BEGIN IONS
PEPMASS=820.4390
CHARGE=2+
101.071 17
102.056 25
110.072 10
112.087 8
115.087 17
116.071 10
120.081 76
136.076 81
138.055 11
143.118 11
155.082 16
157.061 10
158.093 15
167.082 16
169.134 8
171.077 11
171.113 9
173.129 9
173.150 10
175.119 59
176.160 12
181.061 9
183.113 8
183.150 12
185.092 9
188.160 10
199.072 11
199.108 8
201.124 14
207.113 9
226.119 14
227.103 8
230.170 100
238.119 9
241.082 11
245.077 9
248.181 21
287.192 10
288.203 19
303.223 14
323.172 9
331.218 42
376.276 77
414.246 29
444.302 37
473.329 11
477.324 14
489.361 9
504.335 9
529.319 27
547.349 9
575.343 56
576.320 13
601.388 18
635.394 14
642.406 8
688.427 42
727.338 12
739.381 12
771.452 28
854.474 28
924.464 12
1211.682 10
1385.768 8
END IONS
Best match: none found
Measured neutral mass: 1638.863 Da

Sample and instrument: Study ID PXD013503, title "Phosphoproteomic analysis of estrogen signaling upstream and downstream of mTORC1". The specimen is from Homo sapiens. Experimental condition: strain: MCF-7; material: cells; mixed conditions: estrogen; estrogen plus rapamycin. The spectra were recorded on Q Exactive.